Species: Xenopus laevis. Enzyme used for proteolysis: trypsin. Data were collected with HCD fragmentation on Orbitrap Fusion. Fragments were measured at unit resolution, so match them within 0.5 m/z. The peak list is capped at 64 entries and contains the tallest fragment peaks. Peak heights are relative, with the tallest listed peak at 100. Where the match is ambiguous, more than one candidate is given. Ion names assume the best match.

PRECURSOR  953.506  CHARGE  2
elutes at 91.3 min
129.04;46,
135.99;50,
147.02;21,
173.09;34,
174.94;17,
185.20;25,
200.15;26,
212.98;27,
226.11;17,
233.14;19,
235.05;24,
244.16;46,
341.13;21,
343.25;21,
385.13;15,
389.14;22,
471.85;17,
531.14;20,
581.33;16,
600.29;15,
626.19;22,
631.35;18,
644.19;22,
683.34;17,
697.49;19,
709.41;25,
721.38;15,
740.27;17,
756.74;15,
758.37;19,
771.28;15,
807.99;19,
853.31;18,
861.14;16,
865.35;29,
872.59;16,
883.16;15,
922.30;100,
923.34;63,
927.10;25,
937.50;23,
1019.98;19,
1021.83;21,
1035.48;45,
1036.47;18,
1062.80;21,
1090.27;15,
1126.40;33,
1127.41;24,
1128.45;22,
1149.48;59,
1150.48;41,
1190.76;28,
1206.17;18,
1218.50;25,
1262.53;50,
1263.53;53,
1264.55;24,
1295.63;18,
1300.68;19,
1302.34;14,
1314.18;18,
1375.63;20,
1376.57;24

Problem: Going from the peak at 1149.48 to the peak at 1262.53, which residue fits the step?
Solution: The two peaks differ by 113.05; this matches leucine or isoleucine (L/I), residue mass 113.08.

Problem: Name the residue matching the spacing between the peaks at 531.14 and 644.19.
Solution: The separation is 113.05, consistent with leucine or isoleucine (L/I) at residue mass 113.08.

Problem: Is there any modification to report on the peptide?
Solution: The answer is no.

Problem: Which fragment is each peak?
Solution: y1+ (174.94) | y6+ (709.41) | y8+ (865.35) | y9+ (922.30) | y10+ (1035.48) | y11+ (1149.48) | y12+ (1262.53) | y13+ (1375.63) | b2+ (173.09) | b5+ (531.14) | b6+ (644.19) | b4-H2O+ (385.13) | b6-H2O+ (626.19) | b7-NH3+ (740.27) | b8-H2O+ (853.31) | y9+ iso1 (923.34) | y10+ iso1 (1036.47) | y11+ iso1 (1150.48)

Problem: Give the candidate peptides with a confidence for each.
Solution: TAETQLLNIGGVNFSSVR (99%)

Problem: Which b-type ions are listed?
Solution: b2, b5 and b6.